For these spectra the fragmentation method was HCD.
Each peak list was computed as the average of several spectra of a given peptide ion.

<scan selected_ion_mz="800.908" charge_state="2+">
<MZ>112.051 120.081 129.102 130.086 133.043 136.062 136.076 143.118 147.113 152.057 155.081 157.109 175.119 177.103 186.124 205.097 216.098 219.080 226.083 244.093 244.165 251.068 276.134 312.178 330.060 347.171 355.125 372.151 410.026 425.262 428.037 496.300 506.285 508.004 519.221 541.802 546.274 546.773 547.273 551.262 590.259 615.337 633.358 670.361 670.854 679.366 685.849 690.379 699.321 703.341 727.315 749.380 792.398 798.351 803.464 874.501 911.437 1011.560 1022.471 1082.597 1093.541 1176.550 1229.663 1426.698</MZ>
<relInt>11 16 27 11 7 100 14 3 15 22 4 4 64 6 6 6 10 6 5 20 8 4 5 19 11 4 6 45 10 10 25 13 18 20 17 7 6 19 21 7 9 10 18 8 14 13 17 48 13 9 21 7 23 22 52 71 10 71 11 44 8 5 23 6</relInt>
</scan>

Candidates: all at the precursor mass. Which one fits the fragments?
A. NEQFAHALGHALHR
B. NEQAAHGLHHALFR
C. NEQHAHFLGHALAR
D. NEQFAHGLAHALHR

Choose A, NEQFAHALGHALHR. Counting the matched b and y ions gives 24 for A, 7 for B, 7 for C and 20 for D.

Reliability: near certain
Ion assignments: immonium F (120.08); y1-H2O (157.11); y1 (175.12); a2 (216.10); b2-H2O (226.08); b2 (244.09); int. QF (276.13); y2 (312.18); int. QFA (347.17); b3-NH3 (355.13); b3 (372.15); y3 (425.26); y4 (496.30); y9++ (506.29); b4 (519.22); y10++ (541.80); b5 (590.26); y11++ (615.34); y5 (633.36); y12-NH3++ (670.85); y12++ (679.37); y6 (690.38); a6 (699.32); b6 (727.32); parent-NH3++ (792.40); b7 (798.35); y7 (803.46); y8 (874.50); b8 (911.44); y9 (1011.56); y10 (1082.60); b11 (1176.55); y11 (1229.66); b13 (1426.70)